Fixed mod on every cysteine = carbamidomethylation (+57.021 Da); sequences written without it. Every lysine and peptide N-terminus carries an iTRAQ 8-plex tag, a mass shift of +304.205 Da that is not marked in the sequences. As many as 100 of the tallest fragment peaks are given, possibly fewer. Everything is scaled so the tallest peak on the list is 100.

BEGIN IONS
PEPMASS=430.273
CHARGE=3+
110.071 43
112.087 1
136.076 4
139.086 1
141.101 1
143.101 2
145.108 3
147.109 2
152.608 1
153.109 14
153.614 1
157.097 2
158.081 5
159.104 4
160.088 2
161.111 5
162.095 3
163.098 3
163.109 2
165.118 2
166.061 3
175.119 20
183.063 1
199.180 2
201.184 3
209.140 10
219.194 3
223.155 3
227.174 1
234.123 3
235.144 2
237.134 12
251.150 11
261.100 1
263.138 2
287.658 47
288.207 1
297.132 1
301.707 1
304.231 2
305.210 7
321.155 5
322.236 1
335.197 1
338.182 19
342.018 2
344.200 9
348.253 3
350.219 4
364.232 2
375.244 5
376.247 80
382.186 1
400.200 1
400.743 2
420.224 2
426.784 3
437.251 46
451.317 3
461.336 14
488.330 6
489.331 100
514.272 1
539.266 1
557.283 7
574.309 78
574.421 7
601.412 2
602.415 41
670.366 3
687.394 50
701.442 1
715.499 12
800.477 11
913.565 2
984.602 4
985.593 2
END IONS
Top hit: ALILHVYR
Reliability: confident
Monoisotopic mass: 1287.7970 Da
Matched intensity: 87%
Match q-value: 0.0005
Protein: protein-tyrosine sulfotransferase (PHATRDRAFT_42741, B7FPD3)
Position in protein: 589-596
Observed mass: 1287.797 Da
Peak identities: 175.12 -> y1 | 338.18 -> y2 | 437.25 -> y3 | 574.31 -> y4 | 287.66 -> y4(2+) | 687.39 -> y5 | 344.20 -> y5(2+) | 800.48 -> y6 | 400.74 -> y6(2+) | 913.57 -> y7 | 376.25 -> b1 | 489.33 -> b2 | 602.42 -> b3 | 715.50 -> b4 | 426.78 -> b5(2+) | 321.16 -> y2-NH3 | 420.22 -> y3-NH3 | 557.28 -> y4-NH3 | 670.37 -> y5-NH3 | 348.25 -> a1 | 461.34 -> a2 | 574.42 -> a3 | 199.18 -> LI-CO internal | 209.14 -> HV-CO internal | 223.16 -> LH-CO internal | 227.17 -> LI internal | 235.14 -> VY-CO internal | 237.13 -> HV internal | 251.15 -> LH internal | 263.14 -> VY internal | 350.22 -> LHV internal | 364.23 -> ILH internal | 400.20 -> HVY internal | 110.07 -> imm(H) | 112.09 -> imm(R-NH3) | 136.08 -> imm(Y) | 305.21 -> cleaved tag

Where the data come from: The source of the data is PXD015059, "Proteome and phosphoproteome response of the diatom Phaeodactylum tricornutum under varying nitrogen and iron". In terms of species, the sample is from Phaeodactylum tricornutum. Experimental condition: material: cells. The protease here was trypsin. The instrument used was LTQ Orbitrap Velos.